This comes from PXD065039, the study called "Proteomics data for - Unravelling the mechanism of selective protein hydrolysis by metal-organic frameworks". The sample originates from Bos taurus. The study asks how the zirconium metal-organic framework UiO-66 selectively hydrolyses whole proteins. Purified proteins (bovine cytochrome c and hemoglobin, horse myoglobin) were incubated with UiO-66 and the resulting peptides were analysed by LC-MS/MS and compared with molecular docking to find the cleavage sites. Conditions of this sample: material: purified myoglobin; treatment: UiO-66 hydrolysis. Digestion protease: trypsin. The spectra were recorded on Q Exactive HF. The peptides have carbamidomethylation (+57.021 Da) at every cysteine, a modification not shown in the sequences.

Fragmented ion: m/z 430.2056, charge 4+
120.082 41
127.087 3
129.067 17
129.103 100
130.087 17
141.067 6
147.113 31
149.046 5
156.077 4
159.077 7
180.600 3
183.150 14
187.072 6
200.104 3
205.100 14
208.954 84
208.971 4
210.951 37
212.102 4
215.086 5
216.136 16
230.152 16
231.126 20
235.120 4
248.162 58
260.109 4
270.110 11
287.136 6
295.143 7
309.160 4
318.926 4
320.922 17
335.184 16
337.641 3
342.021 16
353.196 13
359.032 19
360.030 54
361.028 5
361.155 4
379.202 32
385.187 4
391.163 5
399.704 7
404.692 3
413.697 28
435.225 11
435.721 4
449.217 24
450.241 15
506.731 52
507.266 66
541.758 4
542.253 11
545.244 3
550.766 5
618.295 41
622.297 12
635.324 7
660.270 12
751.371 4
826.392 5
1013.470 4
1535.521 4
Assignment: SKHPGDFGADAQGAMTK (firm, 99%)
Theoretical neutral mass: 1716.7890 Da; Mass error: +2.5 ppm; Intensity explained: 63%; Backbone bonds with an ion: 12 of 16; Source protein: Myoglobin (MB, P68082); Protein positions: 118-134; Protein's organism: Equus caballus; Cleavage: one end was not made by the enzyme; Residues the ladder does not order: S1-K2, P4-G5, Q12-A14
Annotation: 120.08 imm F, 129.07 GA internal, 129.10 y1-H2O+, 130.09 y1-NH3+, 147.11 y1+, 159.08 AD-CO internal, 187.07 AD internal, 200.10 AQ internal, 205.10 FG internal, 216.14 b2+, 230.15 y2-H2O+, 235.12 HP internal, 248.16 y2+, 260.11 GAM internal, 270.11 PGD internal, 309.16 y6-H2O++, 335.18 b3-H2O+, 353.20 b3+, 361.16 GAMT internal, 379.20 y3+, 385.19 b7++, 391.16 DFGA internal, 404.69 b8-H2O++, 413.70 b8++, 449.22 b9++, 506.73 b10++, 507.27 b5+, 542.25 b11++, 618.30 y6-NH3+, 622.30 b6+, 635.32 y6+, 826.39 b8+